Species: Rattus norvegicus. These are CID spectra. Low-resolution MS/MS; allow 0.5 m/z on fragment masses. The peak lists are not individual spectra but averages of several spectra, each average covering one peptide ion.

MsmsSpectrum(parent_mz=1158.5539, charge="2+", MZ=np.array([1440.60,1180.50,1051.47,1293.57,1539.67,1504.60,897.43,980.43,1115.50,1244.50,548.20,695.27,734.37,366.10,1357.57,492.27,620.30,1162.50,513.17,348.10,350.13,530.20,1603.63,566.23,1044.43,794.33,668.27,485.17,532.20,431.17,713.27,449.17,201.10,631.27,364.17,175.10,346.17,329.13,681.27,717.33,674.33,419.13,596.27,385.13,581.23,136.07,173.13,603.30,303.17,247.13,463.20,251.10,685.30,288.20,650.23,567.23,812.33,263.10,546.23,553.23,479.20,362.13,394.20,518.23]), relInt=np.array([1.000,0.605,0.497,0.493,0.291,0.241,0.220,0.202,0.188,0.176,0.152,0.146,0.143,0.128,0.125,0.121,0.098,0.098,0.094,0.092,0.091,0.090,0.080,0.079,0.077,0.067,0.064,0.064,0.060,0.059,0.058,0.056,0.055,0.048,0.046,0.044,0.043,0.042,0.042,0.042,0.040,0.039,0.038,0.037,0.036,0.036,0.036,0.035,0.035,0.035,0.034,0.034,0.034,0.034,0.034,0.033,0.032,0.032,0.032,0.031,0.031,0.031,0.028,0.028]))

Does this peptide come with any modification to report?
Yes, the peptide is modified: oxidation on M12.

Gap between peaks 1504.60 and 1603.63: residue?
The spacing of 99.03 matches valine (V), whose residue mass is 99.07.

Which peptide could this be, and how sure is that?
SIYSDFVFLEAM(ox)YNQGFIR (confidence 99%)

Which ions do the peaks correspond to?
[(136.07, "imm(Y)"), (173.13, "a2"), (175.10, "y1"), (201.10, "b2"), (288.20, "y2"), (346.17, "b3-H2O"), (364.17, "b3"), (492.27, "y4"), (548.20, "b5-H2O"), (566.23, "b5"), (567.23, "b5 13C"), (603.30, "y5-NH3"), (620.30, "y5"), (685.30, "a6"), (695.27, "b6-H2O"), (713.27, "b6"), (717.33, "y6-NH3"), (734.37, "y6"), (794.33, "b7-H2O"), (812.33, "b7"), (897.43, "y7"), (1044.43, "y8"), (1115.50, "y9"), (1244.50, "y10"), (1357.57, "y11"), (1504.60, "y12"), (1603.63, "y13")]

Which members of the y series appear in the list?
y1, y2, y4, y5, y6, y7, y8, y9, y10, y11, y12 and y13.

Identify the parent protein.
NADH dehydrogenase [ubiquinone] 1 alpha subcomplex subunit 10, mitochondrial (Ndufa10, Q561S0), residues 162 to 180.